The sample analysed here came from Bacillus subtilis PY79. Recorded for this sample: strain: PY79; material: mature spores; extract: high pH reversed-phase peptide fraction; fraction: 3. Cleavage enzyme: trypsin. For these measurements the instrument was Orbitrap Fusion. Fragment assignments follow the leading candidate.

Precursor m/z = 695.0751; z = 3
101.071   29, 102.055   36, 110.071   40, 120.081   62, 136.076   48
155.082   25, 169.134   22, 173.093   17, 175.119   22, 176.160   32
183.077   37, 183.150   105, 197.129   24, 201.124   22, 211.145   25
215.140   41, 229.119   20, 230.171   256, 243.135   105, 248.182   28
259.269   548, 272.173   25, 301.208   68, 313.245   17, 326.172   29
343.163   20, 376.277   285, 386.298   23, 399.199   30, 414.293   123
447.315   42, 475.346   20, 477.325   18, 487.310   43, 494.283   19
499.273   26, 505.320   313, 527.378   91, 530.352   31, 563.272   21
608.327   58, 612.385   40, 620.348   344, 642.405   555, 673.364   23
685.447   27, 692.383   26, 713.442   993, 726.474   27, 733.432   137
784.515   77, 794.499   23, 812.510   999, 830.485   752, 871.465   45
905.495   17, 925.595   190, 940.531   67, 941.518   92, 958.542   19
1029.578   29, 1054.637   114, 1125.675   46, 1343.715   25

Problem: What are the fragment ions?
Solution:
mz,ion
101.071,imm Q
102.055,imm E
183.150,internal PI-CO
201.124,internal ID-CO
211.145,internal PI
215.140,internal LE-CO
229.119,internal ID
230.171,tag ion
243.135,internal LE
301.208,b1
326.172,internal PID
376.277,y1
386.298,a2
414.293,b2
487.310,y2-H2O
505.320,y2
527.378,b3
620.348,y3
642.405,b4
685.447,a5
713.442,b5
733.432,y4
784.515,a6
794.499,b6-H2O
812.510,b6
830.485,y5
925.595,b7
940.531,y6-H2O
941.518,y6-NH3
958.542,y6
1029.578,y7
1054.637,b8
1125.675,b9

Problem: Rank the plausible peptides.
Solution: {"[TMT6plex]-AIIDAVLEAQPIDEK[TMT6plex]": 0.99}